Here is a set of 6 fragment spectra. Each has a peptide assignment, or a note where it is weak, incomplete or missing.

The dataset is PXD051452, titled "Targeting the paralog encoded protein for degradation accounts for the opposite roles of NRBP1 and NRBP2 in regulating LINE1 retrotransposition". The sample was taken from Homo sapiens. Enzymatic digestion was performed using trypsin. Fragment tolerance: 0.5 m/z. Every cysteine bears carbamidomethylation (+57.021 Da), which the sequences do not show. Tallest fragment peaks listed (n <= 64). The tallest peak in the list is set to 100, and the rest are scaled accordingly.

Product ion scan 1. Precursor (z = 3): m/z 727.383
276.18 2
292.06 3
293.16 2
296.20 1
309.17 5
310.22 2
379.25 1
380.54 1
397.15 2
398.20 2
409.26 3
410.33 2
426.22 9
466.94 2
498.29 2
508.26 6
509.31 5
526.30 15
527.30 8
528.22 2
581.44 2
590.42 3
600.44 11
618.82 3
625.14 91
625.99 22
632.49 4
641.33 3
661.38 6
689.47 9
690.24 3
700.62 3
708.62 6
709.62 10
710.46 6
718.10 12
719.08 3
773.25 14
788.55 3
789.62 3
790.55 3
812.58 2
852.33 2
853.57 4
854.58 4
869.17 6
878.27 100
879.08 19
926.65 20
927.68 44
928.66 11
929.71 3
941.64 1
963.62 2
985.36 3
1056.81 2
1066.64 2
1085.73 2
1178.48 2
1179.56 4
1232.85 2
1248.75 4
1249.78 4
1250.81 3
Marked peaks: 632.49 y6+; 689.47 y7+; 788.55 y8+; 1085.73 y11+; 773.25 y15++; 878.27 y17++; 927.68 y18++; 985.36 y19++; 426.22 b4+; 625.14 b12++; 309.17 b3-H2O+; 409.26 b4-NH3+
Assignment: NPDVPLPSKFPGE[Methyl]VGTAGEVR
Assignment confidence: likely, 80%
Alternatives: none

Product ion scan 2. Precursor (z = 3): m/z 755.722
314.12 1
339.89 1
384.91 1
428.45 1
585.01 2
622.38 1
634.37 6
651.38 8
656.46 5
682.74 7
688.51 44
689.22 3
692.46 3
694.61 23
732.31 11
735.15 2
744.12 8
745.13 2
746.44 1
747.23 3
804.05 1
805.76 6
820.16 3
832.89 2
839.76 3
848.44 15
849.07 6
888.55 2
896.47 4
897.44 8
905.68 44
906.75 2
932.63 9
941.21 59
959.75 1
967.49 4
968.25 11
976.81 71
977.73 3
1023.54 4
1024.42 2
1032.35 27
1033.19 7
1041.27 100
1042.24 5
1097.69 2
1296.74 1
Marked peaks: 656.46 y4+; 585.01 y8++; 634.37 y9++; 820.16 y12++; 848.44 y13++; 905.68 y14++; 941.21 y15++; 976.81 y16++; 1041.27 y17++; 694.61 y17+++; 732.31 y18+++; 805.76 b15++; 1023.54 y7-NH3+; 896.47 y14-H2O++; 967.49 y16-H2O++; 688.51 y17-H2O+++; 1032.35 y17-H2O++ or y17-NH3++; 1024.42 y7-NH3+ isotope
Assignment: ALEAANGELEVKIRDW[Dioxidation]YQK
Assignment confidence: very likely, 85%
Alternatives: none
Share of listed intensity explained: 80%
Order taken from the database: E8-E10, K12-D15, W16-K19

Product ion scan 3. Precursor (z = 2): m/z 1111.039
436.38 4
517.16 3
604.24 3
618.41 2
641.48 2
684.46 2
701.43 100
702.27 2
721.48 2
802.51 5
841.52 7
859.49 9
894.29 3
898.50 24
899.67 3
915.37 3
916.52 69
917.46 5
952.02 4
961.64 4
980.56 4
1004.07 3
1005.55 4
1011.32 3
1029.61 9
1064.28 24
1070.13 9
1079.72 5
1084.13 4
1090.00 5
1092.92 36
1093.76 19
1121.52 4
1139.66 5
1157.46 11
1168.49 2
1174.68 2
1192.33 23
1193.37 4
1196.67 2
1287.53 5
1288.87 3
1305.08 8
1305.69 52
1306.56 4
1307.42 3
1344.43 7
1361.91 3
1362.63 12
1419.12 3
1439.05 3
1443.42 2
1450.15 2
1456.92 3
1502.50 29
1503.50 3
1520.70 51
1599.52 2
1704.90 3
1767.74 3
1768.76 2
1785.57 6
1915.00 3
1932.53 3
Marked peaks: 436.38 y3+; 604.24 y5+; 701.43 y6+; 802.51 y7+; 859.49 y8+; 916.52 y9+; 1029.61 y10+; 1157.46 y12+; 1456.92 y15+; 1704.90 y17+; 517.16 b5+; 618.41 b6+; 894.29 b8+; 1064.28 b10+; 1121.52 b11+; 1192.33 b12+; 1305.69 b13+; 1362.63 b14+; 1520.70 b16+; 684.46 y6-NH3+; 841.52 y8-H2O+; 898.50 y9-H2O+; 1139.66 y12-H2O+; 1174.68 b12-H2O+; 1287.53 b13-H2O+; 1502.50 b16-H2O+; 1767.74 b19-H2O+; 1915.00 b20-H2O+; 702.27 y6+ isotope; 899.67 y9-H2O+ isotope; 917.46 y9+ isotope; 1193.37 b12+ isotope; 1306.56 b13+ isotope; 1503.50 b16-H2O+ isotope
Assignment: [Acetyl]-FGQAATM[Oxidation]EGIGAIGGTPPAFNR
Assignment confidence: very likely, 90%
Alternatives: none
Share of listed intensity explained: 76%
Order taken from the database: F1-A5, G9-I10, P18-A19, F20-R22

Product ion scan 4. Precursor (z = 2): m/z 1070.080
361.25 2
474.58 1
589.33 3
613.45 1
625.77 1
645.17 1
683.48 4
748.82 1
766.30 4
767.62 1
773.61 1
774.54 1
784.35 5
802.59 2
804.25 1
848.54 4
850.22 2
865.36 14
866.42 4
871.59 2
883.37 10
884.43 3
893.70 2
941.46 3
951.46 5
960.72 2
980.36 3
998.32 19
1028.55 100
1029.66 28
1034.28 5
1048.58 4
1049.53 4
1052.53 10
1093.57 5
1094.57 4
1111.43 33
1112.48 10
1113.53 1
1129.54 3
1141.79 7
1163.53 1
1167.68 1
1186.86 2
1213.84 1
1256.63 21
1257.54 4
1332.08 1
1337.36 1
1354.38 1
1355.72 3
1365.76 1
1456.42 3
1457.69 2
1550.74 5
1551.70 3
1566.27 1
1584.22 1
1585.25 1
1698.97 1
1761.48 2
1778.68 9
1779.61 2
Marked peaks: 589.33 y5+; 1028.55 y9+; 1141.79 y10+; 1256.63 y11+; 1355.72 y12+; 893.70 y16++; 683.48 b6+; 883.37 b8+; 998.32 b9+; 1111.43 b10+; 1550.74 b14+; 1778.68 b16+; 766.30 b7-H2O+; 865.36 b8-H2O+; 980.36 b9-H2O+; 1093.57 b10-H2O+; 884.43 b8+ isotope; 1029.66 y9+ isotope; 1112.48 b10+ isotope; 1257.54 y11+ isotope; 1551.70 b14+ isotope; 1779.61 b16+ isotope
Assignment: [Delta:H(2)C(2)]-TILSNQTVDIPENVDITLK
Assignment confidence: very likely, 85%
Alternatives: none
Share of listed intensity explained: 76%
Order taken from the database: T1-L3, S4-Q6, P11-V14, D15-I16, T17-K19

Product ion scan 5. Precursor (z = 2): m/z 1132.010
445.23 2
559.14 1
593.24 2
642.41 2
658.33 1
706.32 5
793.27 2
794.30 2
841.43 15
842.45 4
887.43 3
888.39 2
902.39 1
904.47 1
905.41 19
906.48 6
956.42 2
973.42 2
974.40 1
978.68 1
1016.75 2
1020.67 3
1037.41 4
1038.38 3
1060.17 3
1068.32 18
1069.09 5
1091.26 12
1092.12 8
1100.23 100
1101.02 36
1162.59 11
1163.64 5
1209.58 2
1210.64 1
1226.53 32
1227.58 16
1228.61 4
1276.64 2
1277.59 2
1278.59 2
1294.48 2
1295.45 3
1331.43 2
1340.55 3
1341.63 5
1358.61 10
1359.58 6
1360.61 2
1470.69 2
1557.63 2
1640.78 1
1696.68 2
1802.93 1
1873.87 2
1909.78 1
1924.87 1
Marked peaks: 1226.53 y11+; 1557.63 y14+; 706.32 b6+; 1037.41 b9+; 1358.61 b12+; 1873.87 b17+; 887.43 y8-H2O+; 1340.55 b12-H2O+; 905.41 y8+ or b8-NH3+; 1038.38 b9+ isotope; 1227.58 y11+ isotope; 1359.58 b12+ isotope
Assignment: [Acetyl]-AAYLNMSEDPSHPSM[Oxidation]ALNTR
Assignment confidence: long shot, 35%
Alternatives: none

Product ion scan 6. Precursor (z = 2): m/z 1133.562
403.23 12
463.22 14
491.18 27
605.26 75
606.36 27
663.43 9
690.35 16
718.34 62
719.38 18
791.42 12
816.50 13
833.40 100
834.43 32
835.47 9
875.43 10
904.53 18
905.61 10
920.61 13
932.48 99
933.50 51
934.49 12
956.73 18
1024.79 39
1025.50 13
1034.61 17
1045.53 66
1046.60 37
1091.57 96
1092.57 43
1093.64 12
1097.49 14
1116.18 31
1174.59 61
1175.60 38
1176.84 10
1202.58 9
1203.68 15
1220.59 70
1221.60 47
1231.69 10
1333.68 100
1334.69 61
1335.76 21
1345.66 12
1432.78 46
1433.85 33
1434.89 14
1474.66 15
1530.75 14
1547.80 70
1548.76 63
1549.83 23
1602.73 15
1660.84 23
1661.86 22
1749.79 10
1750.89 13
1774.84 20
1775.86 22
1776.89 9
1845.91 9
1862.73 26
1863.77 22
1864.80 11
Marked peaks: 663.43 y5+; 1433.85 y14+; 605.26 b5+; 833.40 b7+; 932.48 b8+; 1174.59 b11+; 1231.69 b12+; 816.50 b7-NH3+; 904.53 a8+; 606.36 b5+ isotope; 834.43 b7+ isotope; 933.50 b8+ isotope; 1175.60 b11+ isotope; 1434.89 y14+ isotope
Assignment: [Delta:H(2)C(2)]-QDGMFDLVANGGASLTLVFER
Assignment confidence: toss-up, 40%
Alternatives: none